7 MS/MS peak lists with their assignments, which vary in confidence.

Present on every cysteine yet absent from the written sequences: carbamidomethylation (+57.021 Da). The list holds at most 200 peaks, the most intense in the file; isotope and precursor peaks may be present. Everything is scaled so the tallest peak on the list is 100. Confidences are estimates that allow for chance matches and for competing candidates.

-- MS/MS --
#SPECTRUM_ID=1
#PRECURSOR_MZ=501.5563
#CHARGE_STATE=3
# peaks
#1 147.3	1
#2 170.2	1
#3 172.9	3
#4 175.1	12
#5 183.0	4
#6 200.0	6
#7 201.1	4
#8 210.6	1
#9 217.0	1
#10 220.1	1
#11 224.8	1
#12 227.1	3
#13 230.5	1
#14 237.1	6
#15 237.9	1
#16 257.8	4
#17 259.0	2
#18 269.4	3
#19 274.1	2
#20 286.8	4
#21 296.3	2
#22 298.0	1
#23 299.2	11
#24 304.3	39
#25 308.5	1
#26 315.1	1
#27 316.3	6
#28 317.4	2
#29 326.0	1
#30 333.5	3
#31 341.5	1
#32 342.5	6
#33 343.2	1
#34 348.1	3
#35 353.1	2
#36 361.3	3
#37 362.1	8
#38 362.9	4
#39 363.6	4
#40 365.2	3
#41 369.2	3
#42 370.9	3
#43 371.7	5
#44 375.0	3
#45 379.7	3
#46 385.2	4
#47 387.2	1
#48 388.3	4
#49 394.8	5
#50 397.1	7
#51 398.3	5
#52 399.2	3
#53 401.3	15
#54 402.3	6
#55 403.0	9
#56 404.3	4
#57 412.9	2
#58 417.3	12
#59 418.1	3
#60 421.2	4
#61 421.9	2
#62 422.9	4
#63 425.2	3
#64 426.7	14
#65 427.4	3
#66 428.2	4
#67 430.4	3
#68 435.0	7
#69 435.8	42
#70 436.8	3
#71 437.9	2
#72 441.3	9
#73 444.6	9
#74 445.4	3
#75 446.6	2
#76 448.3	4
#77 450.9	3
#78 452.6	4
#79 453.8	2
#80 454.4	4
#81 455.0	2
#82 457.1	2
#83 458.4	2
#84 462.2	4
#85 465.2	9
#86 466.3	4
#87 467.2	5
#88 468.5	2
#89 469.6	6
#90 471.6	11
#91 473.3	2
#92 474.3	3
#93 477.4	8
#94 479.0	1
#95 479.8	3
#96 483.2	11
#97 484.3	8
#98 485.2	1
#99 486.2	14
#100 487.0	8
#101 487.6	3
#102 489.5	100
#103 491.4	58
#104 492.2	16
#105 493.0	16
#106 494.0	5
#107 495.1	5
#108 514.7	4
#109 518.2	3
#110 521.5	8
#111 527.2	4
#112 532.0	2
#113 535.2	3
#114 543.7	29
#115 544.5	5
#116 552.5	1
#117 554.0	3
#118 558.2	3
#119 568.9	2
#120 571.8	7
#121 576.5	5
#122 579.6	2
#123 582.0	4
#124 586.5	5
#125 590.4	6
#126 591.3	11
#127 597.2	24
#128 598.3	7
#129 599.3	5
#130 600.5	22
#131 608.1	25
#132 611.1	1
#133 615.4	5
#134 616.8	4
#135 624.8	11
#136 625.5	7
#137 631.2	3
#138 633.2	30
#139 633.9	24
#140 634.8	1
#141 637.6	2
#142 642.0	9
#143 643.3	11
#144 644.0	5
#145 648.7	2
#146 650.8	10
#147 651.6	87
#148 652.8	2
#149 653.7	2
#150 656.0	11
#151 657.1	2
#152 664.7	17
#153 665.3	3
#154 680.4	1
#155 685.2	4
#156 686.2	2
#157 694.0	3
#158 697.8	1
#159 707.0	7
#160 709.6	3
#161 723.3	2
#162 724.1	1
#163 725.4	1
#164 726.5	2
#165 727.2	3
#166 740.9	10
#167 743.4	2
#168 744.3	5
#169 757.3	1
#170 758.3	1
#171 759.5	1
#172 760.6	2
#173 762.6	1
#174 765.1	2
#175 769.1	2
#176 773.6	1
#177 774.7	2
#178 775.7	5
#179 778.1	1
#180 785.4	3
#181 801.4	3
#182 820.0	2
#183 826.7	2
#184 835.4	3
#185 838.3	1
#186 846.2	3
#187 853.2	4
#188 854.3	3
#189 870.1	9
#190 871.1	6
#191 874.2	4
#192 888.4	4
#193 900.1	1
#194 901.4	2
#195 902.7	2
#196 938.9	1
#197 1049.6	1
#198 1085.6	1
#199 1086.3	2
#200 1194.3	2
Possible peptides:
1) VHCAESGEESLER, probability 0.99
Share of listed intensity explained: 31% | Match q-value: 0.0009 | Residues whose order the peaks leave open: V1-H2, A4-E5, S6-E8, E9-S10
Fragment assignments: 175.1 y1+, 237.1 b2+, 299.2 b5++, 304.3 y2+, 369.2 a3+, 397.1 b3+, 401.3 y7-H2O++, 417.3 y3+, 426.7 b8-H2O++, 435.8 b8++, 486.2 y4-H2O+, 491.4 b9-H2O++, 543.7 b10++, 591.3 b11-H2O++, 597.2 b5+, 598.3 b5+ isotope, 600.5 b11++, 624.8 y11-H2O++, 633.2 y5+, 656.0 b12-H2O++, 664.7 b12++

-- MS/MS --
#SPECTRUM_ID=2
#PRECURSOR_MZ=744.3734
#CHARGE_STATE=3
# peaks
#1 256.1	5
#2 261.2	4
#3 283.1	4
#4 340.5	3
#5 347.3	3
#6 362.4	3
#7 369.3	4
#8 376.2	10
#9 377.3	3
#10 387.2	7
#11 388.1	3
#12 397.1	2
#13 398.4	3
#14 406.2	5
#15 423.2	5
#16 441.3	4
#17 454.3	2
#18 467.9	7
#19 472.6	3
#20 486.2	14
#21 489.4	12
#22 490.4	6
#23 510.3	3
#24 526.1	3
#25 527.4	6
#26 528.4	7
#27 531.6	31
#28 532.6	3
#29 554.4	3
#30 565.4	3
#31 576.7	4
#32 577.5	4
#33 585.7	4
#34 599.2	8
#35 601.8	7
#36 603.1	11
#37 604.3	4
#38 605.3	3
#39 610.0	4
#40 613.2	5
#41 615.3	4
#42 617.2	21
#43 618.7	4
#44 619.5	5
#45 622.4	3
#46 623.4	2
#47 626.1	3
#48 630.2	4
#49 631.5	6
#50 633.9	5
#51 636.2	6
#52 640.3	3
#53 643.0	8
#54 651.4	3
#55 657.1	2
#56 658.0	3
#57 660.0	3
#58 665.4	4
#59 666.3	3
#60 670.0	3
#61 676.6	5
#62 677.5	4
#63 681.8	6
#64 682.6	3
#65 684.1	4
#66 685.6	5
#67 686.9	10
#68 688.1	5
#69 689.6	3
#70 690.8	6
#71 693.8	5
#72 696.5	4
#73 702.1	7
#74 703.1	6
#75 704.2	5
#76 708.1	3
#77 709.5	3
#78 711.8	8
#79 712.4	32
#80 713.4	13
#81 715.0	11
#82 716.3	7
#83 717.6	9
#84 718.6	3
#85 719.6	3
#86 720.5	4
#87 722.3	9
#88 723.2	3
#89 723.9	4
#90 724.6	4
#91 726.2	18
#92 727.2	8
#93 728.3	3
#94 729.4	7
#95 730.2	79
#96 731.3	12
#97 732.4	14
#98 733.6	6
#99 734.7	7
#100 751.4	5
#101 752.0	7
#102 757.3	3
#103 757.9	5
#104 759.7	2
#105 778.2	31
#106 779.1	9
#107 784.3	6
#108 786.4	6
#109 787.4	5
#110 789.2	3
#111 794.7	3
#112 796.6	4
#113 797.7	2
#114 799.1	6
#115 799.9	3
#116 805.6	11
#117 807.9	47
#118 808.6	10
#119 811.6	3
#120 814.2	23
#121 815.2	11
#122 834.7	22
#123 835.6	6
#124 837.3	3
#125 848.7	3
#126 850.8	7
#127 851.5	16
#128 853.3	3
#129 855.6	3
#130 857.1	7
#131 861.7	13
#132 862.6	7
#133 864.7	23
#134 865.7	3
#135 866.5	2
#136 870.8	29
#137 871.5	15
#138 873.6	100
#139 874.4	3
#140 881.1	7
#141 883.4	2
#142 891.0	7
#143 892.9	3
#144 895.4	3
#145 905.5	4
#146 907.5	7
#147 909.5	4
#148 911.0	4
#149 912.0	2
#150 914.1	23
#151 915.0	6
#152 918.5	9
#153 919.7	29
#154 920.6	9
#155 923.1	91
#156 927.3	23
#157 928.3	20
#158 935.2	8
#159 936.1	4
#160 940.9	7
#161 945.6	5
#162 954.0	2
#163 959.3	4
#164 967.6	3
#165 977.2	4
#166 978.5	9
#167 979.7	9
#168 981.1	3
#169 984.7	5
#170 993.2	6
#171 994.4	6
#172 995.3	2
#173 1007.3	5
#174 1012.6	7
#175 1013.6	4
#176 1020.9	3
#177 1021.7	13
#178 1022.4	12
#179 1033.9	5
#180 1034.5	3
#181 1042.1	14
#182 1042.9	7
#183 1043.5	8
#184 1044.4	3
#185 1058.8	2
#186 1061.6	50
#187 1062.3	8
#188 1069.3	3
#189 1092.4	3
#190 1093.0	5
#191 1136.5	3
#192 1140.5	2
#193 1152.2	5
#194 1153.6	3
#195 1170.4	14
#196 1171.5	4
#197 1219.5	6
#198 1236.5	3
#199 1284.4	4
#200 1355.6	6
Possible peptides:
1) DASIVMIPGQGTPLTMEQSQK, probability 0.99
Share of listed intensity explained: 35% | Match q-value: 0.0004 | Residues whose order the peaks leave open: D1-S3, P8-T12, P13-L14, T15-E17, Q18-K21
Fragment assignments: 387.2 b4+, 486.2 b5+, 531.6 y9++, 617.2 b6+, 712.4 b7-H2O+, 713.4 b7-H2O+ isotope, 730.2 b7+, 731.3 b7+ isotope, 732.4 b15-H2O++ or y6-H2O+, 807.9 y15++, 851.5 y7+, 871.5 b17++, 873.6 y16++, 914.1 y17-H2O++, 923.1 y17++, 979.7 y18++, 1061.6 y9+, 1170.4 b12+, 1171.5 b12+ isotope

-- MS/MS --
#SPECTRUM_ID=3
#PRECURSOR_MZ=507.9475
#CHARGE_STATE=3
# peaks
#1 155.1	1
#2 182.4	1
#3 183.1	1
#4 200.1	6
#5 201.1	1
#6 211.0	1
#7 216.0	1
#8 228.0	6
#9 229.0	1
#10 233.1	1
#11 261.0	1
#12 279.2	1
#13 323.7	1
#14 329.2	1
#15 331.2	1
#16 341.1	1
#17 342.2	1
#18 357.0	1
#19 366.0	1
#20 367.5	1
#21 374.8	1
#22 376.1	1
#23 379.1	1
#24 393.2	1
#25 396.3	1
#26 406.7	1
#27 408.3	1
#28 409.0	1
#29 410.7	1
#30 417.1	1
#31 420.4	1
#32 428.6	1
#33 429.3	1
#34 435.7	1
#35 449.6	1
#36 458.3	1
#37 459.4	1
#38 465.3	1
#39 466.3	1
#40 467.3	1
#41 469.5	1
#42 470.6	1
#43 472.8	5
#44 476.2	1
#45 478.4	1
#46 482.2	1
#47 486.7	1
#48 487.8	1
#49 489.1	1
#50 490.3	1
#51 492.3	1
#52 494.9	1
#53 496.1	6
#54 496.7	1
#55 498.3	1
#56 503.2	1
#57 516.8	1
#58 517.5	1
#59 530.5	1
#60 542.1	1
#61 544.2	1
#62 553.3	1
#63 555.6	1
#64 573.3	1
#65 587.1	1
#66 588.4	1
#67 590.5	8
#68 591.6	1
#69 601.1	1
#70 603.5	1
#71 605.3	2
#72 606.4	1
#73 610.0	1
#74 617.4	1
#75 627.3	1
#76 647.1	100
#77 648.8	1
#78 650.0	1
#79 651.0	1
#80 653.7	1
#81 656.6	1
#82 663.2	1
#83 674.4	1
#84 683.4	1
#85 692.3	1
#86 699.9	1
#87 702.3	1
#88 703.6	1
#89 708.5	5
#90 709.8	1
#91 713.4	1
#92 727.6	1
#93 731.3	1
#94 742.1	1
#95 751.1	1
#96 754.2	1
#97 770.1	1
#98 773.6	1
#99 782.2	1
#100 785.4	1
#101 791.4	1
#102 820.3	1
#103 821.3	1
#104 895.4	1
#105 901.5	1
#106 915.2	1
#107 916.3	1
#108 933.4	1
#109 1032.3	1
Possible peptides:
1) SKFESLVNSLIER, probability 0.60
2) something else, probability 0.40
Fragment assignments: 200.1 y3-H2O++

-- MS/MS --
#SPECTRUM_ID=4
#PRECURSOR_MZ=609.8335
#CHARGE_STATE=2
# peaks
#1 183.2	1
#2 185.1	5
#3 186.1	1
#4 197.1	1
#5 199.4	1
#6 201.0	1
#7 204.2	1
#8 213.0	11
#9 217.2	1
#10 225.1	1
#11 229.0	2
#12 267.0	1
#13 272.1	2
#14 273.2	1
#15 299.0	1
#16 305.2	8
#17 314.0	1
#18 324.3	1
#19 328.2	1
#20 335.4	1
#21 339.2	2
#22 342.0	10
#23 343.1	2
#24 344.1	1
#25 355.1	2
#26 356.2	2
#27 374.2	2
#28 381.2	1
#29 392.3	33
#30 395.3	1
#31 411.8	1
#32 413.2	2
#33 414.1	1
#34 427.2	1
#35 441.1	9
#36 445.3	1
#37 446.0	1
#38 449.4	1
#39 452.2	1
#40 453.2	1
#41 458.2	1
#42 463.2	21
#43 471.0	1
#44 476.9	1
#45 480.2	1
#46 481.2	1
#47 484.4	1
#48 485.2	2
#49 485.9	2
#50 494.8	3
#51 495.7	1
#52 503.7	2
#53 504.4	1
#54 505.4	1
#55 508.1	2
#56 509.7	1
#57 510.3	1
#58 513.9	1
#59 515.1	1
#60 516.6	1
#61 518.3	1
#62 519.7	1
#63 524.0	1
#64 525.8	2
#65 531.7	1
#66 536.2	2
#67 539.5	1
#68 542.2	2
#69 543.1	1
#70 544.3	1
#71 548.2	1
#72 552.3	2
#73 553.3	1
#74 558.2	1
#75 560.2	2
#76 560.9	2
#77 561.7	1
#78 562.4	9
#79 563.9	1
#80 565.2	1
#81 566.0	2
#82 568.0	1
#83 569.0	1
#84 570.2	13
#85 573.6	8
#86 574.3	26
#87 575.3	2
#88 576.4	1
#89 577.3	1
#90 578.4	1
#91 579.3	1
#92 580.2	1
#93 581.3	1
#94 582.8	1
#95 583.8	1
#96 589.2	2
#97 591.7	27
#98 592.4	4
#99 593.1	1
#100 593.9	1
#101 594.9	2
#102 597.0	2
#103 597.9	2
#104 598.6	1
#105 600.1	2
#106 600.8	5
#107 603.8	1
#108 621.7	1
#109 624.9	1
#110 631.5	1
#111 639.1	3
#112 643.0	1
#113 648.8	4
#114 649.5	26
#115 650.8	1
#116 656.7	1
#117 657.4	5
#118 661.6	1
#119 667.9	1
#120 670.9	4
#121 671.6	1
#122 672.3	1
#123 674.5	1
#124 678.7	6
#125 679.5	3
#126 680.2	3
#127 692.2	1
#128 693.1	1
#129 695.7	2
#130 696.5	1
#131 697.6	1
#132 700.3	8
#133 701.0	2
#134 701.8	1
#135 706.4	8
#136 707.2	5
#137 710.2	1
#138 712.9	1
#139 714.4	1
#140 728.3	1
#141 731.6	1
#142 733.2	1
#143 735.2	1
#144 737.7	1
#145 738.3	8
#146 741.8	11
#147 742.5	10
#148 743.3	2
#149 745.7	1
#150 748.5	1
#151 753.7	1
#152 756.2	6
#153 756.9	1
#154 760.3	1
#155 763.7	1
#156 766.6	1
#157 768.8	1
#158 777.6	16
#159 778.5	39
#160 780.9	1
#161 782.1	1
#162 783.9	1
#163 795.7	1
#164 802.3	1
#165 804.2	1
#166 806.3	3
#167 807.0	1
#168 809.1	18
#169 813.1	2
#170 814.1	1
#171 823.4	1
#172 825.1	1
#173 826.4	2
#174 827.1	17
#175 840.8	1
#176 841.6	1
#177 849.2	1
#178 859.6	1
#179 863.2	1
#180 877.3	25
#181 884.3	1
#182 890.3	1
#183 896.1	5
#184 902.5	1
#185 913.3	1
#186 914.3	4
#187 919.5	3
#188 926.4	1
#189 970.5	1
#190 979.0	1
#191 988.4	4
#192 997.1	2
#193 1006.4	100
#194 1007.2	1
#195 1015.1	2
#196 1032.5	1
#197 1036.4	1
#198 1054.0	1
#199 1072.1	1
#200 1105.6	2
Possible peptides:
1) IVEVESVASTGK, probability 0.99
Share of listed intensity explained: 52% | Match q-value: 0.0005 | Residues whose order the peaks leave open: I1-V2, T10-K12
Fragment assignments: 185.1 a2+, 213.0 b2+, 305.2 y3+, 342.0 b3+, 392.3 y4+, 413.2 a4+, 441.1 b4+, 463.2 y5+, 503.7 y10++, 562.4 y6+, 570.2 b5+, 600.8 precursor-H2O++, 649.5 y7+, 657.4 b6+, 738.3 b7-H2O+, 756.2 b7+, 778.5 y8+, 827.1 b8+, 877.3 y9+, 914.3 b9+, 988.4 y10-H2O+, 1006.4 y10+, 1007.2 y10+ isotope

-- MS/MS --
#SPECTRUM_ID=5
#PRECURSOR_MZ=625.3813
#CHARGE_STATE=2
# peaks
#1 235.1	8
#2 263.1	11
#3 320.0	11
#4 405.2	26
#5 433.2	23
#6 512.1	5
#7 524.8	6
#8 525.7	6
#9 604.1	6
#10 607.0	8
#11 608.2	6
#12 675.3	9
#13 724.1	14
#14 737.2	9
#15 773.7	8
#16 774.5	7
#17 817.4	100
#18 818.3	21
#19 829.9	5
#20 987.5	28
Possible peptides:
1) VYGLPSLILFK, probability 0.90
Share of listed intensity explained: 74% | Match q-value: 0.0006 | Residues whose order the peaks leave open: V1-Y2, P5-K11
Fragment assignments: 235.1 a2+, 263.1 b2+, 320.0 b3+, 405.2 a4+, 433.2 b4+, 512.1 b5-H2O+, 817.4 y7+, 818.3 y7+ isotope, 987.5 y9+

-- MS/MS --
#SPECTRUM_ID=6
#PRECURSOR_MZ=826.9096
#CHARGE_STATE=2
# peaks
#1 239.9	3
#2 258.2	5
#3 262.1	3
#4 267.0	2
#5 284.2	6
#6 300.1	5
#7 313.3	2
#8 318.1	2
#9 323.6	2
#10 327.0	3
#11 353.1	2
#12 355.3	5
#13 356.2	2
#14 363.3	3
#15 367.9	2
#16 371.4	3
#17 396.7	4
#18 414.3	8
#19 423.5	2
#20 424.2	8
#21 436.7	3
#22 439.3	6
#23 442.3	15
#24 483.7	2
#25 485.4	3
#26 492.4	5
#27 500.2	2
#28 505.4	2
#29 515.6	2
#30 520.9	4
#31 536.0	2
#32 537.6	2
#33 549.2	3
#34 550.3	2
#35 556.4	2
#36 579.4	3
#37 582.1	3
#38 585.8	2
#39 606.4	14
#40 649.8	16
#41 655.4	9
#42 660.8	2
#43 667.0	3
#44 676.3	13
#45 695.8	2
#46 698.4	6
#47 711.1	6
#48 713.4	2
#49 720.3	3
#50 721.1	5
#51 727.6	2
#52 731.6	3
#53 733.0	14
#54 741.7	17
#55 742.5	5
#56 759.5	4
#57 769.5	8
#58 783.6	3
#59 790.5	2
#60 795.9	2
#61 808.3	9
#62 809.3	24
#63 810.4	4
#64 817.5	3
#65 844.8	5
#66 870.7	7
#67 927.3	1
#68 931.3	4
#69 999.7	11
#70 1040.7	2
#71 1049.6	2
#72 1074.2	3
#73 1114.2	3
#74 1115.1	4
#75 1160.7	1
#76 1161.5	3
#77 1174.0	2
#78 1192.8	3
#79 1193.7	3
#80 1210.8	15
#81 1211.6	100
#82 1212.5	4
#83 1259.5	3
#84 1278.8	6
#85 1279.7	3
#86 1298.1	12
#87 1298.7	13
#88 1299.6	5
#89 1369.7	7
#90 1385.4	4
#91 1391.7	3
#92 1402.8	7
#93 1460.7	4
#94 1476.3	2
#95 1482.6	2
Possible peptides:
1) GLLASPDGSTVYETSR, probability 0.99
Share of listed intensity explained: 51% | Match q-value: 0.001 | Residues whose order the peaks leave open: G1-L2, P6-D7, G8-V11, S15-R16
Fragment assignments: 262.1 y2+, 284.2 b3+, 355.3 b4+, 356.2 b4+ isotope, 363.3 y3+, 414.3 a5+, 424.2 b5-H2O+, 442.3 b5+, 492.4 y4+, 606.4 y11++, 649.8 y12++, 655.4 y5+, 676.3 y13-H2O++, 733.0 y14-H2O++, 741.7 y14++, 999.7 y9+, 1161.5 b12+, 1211.6 y11+, 1212.5 y11+ isotope, 1298.7 y12+, 1299.6 y12+ isotope, 1369.7 y13+, 1391.7 b14+, 1460.7 b15-H2O+

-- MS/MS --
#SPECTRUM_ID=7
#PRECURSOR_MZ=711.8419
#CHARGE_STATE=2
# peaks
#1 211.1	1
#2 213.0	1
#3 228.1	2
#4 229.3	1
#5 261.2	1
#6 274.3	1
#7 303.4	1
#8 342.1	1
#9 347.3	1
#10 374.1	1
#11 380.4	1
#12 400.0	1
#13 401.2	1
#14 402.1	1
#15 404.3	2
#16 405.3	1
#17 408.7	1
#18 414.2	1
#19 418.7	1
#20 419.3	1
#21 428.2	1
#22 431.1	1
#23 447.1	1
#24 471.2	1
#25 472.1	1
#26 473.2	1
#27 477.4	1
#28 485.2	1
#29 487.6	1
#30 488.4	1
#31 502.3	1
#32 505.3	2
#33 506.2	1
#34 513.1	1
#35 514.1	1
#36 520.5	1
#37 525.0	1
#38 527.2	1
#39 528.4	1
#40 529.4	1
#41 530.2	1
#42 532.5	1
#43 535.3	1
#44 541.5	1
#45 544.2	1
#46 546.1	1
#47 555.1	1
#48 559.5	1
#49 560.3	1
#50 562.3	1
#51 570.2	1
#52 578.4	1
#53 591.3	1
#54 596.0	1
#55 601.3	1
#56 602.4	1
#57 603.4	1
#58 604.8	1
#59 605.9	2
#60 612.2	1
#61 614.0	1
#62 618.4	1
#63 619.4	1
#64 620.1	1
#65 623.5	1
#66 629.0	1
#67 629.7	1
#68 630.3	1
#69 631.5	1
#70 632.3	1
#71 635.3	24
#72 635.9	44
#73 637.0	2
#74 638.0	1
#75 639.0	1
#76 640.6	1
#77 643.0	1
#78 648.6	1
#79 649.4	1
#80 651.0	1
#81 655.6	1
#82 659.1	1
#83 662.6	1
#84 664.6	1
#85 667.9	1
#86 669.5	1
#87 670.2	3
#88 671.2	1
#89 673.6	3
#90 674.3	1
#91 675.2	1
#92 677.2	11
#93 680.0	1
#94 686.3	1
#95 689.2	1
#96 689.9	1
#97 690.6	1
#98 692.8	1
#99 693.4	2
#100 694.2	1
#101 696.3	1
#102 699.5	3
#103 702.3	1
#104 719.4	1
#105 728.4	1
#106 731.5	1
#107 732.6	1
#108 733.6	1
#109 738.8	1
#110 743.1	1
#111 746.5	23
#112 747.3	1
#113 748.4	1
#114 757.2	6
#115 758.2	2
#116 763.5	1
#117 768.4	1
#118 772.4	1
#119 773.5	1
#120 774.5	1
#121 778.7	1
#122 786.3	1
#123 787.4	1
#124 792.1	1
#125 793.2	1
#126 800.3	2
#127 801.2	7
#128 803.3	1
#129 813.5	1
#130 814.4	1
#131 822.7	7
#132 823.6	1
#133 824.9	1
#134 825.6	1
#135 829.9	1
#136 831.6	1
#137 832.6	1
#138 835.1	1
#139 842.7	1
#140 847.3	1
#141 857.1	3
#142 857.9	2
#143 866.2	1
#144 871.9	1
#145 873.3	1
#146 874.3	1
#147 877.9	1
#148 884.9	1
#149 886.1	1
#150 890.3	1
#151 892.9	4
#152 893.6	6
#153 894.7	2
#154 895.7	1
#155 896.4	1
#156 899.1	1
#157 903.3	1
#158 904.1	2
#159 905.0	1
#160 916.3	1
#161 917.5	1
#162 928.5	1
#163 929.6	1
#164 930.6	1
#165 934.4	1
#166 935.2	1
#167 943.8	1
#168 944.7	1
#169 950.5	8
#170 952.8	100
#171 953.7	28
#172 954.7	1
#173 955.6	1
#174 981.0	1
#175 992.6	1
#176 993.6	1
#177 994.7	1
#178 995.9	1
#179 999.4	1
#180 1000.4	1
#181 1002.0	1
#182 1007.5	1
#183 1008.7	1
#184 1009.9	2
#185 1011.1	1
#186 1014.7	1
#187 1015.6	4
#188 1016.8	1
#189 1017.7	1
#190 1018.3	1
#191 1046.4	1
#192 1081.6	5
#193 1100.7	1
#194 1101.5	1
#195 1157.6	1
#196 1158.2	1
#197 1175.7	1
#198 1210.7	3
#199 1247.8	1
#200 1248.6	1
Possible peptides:
1) LVEMGFPEDMVR, probability 0.90
Share of listed intensity explained: 12% | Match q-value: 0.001 | Residues whose order the peaks leave open: L1-V2, P7-R12
Fragment assignments: 746.5 y6+, 747.3 y6+ isotope, 893.6 y7+, 894.7 y7+ isotope, 950.5 y8+, 1081.6 y9+, 1210.7 y10+

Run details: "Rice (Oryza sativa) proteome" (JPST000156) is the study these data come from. Organism(s): Oryza sativa. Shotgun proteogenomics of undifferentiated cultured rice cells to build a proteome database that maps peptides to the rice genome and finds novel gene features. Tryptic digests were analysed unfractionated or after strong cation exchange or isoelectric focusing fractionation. The digest was prepared with trypsin. What were the spectra measured on? LTQ Orbitrap. Fragment tolerance: 0.5 m/z.